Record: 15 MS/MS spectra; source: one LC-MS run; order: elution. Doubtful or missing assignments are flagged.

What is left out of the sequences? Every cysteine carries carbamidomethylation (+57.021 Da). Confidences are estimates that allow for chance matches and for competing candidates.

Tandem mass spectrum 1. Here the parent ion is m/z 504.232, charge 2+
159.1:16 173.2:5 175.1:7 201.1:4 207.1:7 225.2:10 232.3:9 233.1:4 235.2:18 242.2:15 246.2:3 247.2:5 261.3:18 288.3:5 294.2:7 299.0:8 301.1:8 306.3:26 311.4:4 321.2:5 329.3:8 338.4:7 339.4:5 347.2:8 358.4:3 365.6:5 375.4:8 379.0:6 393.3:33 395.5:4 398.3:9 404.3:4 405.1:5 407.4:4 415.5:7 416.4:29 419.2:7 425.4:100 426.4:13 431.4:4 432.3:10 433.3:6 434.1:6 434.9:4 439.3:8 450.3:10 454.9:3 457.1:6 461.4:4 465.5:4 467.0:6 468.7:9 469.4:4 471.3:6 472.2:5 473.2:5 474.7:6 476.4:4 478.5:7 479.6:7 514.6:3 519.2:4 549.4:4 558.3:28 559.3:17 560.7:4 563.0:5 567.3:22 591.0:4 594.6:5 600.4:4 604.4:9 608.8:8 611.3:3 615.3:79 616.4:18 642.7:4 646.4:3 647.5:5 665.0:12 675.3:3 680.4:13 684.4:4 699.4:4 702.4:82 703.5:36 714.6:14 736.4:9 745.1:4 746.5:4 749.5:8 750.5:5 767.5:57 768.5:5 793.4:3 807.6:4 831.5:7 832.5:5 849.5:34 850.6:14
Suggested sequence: SAFSGGYYR - 90%
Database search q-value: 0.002
Observed mass: 1006.449 Da
Peak assignments: 558.3 is y4; 615.3 is y5 +G; 702.4 is y6 +S; 849.5 is y7 +F; 425.4 is y7++; 159.1 is b2 +SA; 306.3 is b3 +F; 393.3 is b4 +S; 450.3 is b5 +G; 321.2 is y2-NH3; 684.4 is y6-H2O; 831.5 is y7-H2O; 288.3 is b3-H2O; 432.3 is b5-H2O; 616.4 is y5 13C; 703.5 is y6 13C; 850.6 is y7 13C

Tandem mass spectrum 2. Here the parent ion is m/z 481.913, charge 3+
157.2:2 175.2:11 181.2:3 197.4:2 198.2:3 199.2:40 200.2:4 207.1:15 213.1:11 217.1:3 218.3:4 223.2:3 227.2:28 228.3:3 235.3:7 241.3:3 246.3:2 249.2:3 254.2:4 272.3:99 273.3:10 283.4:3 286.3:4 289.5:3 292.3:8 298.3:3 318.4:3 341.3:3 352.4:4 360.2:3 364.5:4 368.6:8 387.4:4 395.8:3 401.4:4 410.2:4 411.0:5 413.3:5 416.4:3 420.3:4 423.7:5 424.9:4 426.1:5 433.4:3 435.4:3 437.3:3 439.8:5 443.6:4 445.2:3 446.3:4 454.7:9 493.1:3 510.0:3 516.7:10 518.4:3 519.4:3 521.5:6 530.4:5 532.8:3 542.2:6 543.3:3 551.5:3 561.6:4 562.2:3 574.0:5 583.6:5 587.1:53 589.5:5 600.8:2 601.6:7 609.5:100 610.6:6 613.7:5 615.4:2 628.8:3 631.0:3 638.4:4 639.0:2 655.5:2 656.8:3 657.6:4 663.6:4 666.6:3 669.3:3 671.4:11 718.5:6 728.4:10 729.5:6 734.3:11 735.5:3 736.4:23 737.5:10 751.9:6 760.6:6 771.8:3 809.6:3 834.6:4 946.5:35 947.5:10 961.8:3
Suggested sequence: LIADFREDPDPR - 95%
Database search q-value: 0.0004
Observed mass: 1442.717 Da
Peak assignments: 175.2 is y1 +R; 272.3 is y2 +P; 728.4 is y6; 516.7 is y8++ +FR; 609.5 is y10++ +AD; 227.2 is b2 +LI; 298.3 is b3 +A; 413.3 is b4 +D; 207.1 is b4++; 587.1 is b10++; 199.2 is a2

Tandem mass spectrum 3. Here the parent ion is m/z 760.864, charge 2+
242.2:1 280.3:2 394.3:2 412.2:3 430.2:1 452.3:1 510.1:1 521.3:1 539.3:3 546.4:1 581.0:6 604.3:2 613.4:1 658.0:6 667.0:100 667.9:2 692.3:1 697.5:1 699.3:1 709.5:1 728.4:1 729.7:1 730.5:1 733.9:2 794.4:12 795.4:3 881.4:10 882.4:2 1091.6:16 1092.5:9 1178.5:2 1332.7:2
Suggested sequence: not identified
Observed mass: 1519.713 Da

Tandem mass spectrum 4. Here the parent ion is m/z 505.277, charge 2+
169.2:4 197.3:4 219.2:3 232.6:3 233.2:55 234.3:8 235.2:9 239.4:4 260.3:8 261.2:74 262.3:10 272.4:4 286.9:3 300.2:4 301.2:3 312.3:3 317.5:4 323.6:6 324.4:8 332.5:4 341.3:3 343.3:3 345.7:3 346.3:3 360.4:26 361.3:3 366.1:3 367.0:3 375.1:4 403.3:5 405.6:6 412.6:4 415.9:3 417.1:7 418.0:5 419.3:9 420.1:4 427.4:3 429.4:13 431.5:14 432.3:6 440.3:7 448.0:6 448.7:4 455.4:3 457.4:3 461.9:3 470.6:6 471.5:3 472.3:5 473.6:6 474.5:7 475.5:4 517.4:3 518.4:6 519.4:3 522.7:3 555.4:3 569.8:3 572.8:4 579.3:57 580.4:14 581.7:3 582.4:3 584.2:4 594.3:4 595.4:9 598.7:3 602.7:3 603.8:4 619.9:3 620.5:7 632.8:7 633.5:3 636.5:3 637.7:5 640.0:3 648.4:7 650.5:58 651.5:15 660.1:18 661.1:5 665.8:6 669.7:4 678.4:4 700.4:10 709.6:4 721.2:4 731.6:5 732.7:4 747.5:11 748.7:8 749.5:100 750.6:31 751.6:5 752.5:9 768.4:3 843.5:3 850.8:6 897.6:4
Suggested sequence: IFVASPYGR - 85%
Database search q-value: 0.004
Observed mass: 1008.539 Da
Peak assignments: 579.3 is y5; 650.5 is y6 +A; 749.5 is y7 +V; 261.2 is b2 +IF; 360.4 is b3 +V; 431.5 is b4 +A; 518.4 is b5 +S; 233.2 is a2; 361.3 is b3 13C; 580.4 is y5 13C; 651.5 is y6 13C; 750.6 is y7 13C

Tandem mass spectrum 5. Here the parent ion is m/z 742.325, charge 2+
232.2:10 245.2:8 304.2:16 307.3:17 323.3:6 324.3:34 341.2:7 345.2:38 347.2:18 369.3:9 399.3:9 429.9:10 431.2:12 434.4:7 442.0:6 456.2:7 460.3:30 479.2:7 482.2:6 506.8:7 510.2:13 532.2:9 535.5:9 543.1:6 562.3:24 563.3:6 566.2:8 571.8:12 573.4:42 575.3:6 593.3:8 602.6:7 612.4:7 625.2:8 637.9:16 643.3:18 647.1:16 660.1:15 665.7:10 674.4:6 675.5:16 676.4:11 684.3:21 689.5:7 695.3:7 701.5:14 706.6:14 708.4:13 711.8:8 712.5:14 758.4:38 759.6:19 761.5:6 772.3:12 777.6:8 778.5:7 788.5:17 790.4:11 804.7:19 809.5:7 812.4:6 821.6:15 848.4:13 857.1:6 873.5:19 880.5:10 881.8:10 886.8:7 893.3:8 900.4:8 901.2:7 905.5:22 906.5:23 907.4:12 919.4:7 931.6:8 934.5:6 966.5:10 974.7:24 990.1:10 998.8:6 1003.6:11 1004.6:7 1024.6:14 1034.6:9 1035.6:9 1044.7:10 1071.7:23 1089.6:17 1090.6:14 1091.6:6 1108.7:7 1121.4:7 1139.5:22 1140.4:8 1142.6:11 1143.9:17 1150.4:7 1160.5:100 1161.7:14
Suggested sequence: YCADTDGQLDLGR - 99%
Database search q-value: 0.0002
Observed mass: 1482.635 Da
Peak assignments: 232.2 is y2 +GR; 345.2 is y3 +L; 460.3 is y4 +D; 573.4 is y5 +L; 701.5 is y6 +Q; 758.4 is y7 +G; 873.5 is y8 +D; 974.7 is y9 +T; 1089.6 is y10 +D; 1160.5 is y11 +A; 324.3 is b2 +YC; 510.2 is b4 +AD; 1024.6 is b9; 1139.5 is b10 +D; 1142.6 is y11-H2O; 593.3 is b5-H2O; 708.4 is b6-H2O; 893.3 is b8-H2O; 1121.4 is b10-H2O; 482.2 is a4; 1090.6 is y10 13C; 1140.4 is b10 13C; 1161.7 is y11 13C

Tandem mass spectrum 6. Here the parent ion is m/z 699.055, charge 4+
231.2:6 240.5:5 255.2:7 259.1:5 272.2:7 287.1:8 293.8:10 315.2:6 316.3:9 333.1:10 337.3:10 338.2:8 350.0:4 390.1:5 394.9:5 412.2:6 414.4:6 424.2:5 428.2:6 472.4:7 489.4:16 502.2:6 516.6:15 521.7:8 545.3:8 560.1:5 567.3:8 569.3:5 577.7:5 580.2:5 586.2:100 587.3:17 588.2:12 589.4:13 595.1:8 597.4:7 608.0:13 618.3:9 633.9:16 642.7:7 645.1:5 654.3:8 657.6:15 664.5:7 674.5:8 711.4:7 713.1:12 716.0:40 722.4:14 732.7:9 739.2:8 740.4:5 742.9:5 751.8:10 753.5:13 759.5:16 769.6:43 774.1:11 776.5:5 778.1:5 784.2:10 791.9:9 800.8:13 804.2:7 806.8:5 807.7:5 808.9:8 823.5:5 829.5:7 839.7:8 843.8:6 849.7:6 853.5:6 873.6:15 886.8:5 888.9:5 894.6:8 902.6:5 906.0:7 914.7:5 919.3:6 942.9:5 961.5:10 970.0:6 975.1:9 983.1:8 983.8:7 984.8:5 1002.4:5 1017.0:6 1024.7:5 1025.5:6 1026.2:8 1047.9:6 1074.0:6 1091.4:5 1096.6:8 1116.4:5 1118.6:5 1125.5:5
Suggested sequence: unassigned
Observed mass: 2792.191 Da

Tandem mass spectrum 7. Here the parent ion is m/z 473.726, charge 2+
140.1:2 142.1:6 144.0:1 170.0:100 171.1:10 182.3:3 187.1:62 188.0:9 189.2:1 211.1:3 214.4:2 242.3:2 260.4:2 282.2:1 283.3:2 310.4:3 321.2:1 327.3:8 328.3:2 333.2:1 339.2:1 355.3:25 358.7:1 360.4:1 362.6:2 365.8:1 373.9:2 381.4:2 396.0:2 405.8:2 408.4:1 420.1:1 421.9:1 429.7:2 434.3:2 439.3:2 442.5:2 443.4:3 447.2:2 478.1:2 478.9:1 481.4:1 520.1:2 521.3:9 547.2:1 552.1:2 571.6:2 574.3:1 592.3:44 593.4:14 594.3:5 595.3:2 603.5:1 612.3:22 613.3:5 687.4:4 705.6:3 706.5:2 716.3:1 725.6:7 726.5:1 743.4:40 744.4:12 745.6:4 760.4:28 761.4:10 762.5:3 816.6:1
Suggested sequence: none found
Observed mass: 945.437 Da

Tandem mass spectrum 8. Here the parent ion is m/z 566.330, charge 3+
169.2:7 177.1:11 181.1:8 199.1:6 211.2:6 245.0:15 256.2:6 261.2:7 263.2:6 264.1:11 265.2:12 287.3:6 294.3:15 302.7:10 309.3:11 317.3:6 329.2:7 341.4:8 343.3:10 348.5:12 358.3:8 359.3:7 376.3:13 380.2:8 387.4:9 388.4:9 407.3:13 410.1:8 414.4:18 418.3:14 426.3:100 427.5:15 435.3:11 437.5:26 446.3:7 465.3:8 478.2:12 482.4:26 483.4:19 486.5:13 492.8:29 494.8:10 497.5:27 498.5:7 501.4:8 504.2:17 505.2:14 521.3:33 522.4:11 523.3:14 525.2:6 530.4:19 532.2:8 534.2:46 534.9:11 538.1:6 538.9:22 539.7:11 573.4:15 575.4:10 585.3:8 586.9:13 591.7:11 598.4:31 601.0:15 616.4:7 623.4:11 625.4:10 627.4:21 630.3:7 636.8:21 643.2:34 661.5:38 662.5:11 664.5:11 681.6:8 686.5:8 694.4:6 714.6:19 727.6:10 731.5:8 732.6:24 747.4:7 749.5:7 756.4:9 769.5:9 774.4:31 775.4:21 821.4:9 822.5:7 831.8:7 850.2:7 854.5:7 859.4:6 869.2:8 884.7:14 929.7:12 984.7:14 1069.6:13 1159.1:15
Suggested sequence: no confident match
Observed mass: 1695.968 Da

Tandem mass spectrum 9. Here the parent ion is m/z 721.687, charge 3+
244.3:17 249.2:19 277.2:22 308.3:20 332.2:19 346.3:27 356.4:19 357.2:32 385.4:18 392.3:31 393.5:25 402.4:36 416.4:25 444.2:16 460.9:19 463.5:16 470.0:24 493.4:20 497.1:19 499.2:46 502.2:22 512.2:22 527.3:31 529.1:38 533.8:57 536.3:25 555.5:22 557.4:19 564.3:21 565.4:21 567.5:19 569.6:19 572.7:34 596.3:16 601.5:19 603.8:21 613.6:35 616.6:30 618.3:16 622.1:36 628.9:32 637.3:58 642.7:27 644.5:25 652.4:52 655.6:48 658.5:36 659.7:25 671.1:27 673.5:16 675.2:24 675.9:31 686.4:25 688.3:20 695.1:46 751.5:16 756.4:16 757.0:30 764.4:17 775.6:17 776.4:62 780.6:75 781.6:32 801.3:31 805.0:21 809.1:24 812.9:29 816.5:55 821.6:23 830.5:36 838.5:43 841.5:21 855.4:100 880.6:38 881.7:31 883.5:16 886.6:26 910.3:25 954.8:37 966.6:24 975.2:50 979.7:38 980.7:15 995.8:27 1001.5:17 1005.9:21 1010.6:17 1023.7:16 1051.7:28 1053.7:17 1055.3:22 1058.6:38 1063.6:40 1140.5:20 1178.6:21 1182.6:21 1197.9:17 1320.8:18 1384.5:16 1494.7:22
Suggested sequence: unidentified
Observed mass: 2162.039 Da

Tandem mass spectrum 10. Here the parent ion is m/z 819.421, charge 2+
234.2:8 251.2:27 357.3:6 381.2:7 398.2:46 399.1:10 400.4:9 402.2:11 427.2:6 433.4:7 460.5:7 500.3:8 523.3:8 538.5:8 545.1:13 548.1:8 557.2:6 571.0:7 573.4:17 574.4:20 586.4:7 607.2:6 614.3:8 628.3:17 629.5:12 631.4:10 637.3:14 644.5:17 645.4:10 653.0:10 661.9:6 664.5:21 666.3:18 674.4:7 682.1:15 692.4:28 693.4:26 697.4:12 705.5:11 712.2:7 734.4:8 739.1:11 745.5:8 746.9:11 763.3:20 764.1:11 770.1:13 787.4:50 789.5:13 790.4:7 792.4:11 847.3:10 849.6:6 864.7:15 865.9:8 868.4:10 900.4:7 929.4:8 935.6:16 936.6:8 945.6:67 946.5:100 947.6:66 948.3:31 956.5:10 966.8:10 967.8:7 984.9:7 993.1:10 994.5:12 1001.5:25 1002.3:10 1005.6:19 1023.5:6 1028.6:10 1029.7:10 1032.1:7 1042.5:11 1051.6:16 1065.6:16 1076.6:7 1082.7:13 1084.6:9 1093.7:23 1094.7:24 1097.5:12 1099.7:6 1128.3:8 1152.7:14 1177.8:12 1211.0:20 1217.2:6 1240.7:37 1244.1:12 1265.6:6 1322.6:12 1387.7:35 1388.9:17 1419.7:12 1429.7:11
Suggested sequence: no confident match
Observed mass: 1636.827 Da

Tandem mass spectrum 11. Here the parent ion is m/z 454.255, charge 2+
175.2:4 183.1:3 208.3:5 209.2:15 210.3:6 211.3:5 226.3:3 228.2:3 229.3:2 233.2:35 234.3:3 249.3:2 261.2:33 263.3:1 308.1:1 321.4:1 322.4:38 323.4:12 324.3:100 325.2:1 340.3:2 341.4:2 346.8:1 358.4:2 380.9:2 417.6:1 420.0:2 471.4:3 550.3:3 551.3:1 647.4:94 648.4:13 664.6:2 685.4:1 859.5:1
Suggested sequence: FLPLFDR - 85%
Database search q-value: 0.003
Observed mass: 906.495 Da
Peak assignments: 175.2 is y1 +R; 550.3 is y4 +LFD; 647.4 is y5 +P; 324.3 is y5++; 261.2 is b2 +FL; 471.4 is b4 +PL; 340.3 is b3-H2O; 233.2 is a2; 648.4 is y5 13C

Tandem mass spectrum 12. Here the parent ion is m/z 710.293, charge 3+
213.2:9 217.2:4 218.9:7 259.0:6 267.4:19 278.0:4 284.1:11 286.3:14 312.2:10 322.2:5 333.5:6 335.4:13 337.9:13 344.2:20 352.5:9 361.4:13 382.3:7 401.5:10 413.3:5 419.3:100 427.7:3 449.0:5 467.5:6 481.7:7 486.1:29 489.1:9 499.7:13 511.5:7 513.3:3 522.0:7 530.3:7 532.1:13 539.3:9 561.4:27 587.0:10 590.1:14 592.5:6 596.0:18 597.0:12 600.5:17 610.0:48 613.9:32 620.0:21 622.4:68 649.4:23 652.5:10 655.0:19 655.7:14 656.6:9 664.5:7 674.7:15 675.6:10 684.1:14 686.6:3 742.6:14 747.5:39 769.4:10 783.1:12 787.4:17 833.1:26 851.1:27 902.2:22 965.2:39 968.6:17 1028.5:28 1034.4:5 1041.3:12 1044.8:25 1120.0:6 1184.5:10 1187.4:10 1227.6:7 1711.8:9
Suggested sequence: no peptide assigned
Observed mass: 2127.857 Da

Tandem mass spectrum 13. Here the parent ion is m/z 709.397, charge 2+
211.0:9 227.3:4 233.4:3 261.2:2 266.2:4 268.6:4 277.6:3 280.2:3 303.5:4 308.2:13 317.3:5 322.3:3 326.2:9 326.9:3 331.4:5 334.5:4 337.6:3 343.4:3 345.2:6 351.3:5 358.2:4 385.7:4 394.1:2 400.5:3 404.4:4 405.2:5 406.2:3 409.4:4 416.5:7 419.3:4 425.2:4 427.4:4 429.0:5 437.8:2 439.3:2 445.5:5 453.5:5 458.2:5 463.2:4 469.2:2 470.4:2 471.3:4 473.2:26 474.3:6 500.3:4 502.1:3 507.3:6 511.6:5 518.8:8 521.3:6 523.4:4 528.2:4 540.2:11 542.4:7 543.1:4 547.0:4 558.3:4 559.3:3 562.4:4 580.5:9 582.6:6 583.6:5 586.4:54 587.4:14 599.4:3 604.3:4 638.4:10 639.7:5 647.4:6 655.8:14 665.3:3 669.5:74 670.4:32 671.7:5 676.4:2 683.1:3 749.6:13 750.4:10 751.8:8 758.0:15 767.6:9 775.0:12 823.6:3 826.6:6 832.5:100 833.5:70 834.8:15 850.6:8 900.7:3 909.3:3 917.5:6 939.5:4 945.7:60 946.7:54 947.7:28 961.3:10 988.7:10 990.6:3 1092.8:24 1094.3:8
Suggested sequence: DPLFIYPNIIGR - 95%
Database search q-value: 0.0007
Observed mass: 1416.779 Da
Peak assignments: 345.2 is y3 +IGR; 669.5 is y6 +PNI; 832.5 is y7 +Y; 945.7 is y8 +I; 1092.8 is y9 +F; 326.2 is b3 +DPL; 473.2 is b4 +F; 586.4 is b5 +I; 749.6 is b6 +Y; 308.2 is b3-H2O; 474.3 is b4 13C; 587.4 is b5 13C; 670.4 is y6 13C

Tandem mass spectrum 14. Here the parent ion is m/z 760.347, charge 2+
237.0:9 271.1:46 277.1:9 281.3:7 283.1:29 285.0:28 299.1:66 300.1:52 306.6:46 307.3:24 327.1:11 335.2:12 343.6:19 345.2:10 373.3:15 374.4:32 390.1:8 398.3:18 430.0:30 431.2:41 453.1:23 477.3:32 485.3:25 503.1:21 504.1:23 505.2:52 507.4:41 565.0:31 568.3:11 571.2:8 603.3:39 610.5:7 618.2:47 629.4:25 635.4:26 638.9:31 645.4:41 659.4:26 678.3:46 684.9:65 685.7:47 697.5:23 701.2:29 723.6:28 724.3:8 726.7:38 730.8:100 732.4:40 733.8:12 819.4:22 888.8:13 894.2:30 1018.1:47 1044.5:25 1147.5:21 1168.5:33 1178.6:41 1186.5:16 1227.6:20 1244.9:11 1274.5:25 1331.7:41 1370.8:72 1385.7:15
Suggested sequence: unknown
Observed mass: 1518.679 Da

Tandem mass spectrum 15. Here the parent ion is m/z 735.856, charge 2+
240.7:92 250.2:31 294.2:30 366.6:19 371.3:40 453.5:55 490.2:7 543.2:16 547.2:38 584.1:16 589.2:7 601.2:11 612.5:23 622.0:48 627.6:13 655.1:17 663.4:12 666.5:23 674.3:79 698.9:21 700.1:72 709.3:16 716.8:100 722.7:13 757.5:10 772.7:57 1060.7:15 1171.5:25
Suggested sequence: no reliable match
Observed mass: 1469.697 Da

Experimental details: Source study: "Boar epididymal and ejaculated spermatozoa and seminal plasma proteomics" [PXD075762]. Species: Sus scrofa domesticus. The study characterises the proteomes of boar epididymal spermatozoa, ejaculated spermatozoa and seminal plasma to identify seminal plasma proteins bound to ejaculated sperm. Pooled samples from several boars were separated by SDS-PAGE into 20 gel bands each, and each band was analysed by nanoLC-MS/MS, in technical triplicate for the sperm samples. The sample: strain: Pietrain; material: epididymal spermatozoa; health: mature fertile; fraction: gel band 19; extract: SDS extraction, SDS-PAGE in-gel tryptic digest. The digest was prepared with trypsin. Mass spectrometer LTQ Orbitrap Velos, fragmentation CID. The fragment scans are low resolution (about ±0.5 m/z).